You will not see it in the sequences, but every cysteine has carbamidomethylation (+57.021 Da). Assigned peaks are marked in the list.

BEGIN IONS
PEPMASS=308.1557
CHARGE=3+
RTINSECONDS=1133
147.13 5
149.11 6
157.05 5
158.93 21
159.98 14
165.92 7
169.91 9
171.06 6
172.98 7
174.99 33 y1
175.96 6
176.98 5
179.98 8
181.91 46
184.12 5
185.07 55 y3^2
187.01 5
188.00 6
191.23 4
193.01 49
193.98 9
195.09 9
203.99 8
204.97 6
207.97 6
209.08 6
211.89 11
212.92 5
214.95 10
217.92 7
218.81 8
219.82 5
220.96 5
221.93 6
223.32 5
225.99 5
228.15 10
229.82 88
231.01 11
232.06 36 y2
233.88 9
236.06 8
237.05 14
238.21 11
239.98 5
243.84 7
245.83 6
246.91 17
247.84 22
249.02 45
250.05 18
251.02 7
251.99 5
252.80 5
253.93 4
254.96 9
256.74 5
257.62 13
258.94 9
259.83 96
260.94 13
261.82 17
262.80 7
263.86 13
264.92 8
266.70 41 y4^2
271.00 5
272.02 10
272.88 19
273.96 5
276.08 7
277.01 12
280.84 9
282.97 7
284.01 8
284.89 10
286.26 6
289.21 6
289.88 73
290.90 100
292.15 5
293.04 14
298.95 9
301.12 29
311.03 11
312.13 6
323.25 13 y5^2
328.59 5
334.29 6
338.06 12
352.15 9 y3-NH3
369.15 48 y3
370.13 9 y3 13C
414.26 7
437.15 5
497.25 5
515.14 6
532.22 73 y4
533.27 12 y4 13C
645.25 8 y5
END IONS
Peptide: GGYIYHGR
Est. probability: 98%
Runners-up: -
Modifications: none
Calculated mass: 921.4457 Da
Precursor mass error: -0.5 ppm
Matched intensity: 22%
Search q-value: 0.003
Source protein: Large ribosomal subunit protein uL18 (rplR, D6GQ56)
Protein's organism: Filifactor alocis

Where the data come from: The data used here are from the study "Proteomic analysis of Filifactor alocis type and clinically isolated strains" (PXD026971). The origin of the sample is Filifactor alocis. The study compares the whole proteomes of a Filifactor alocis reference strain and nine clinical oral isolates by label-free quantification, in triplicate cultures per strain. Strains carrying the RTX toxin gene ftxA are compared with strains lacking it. Sample conditions: material: cells; medium: fastidious anaerobe agar; time: 3 days; extract: tryptic digest (PreOmics iST). Peptides were produced with trypsin as the protease. Instrument = Orbitrap Fusion; fragmentation = HCD. Fragments were measured at unit resolution, so match them within 0.5 m/z.